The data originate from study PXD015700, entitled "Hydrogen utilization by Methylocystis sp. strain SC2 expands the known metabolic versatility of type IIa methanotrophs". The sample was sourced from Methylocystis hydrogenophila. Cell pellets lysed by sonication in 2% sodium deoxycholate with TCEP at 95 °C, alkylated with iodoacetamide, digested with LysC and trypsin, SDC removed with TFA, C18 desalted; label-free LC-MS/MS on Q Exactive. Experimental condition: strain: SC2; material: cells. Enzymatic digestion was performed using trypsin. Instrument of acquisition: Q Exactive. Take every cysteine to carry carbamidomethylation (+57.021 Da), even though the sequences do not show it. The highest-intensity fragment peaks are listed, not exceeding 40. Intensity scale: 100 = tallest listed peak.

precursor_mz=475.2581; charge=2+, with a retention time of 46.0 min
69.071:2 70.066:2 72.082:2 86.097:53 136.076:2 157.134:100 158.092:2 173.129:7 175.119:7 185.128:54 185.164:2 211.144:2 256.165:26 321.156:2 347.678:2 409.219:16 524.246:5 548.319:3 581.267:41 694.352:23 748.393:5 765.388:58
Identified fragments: 175.119 y1 +R, 409.219 y3 +AY, 524.246 y4 +D, 581.267 y5 +G, 694.352 y6 +L, 347.678 y6++, 765.388 y7 +A, 185.128 b2 +AI, 256.165 b3 +A, 158.092 y1-NH3, 321.156 y2-NH3, 157.134 a2, 86.097 immonium L/I, 136.076 immonium Y
Candidate: AIALGDAYR
Confidence: confident, 99%
Modified residues: none
Formula: C42H68N12O13
Bonds covered: 6 of 8
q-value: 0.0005
Precursor neutral mass: 948.502 Da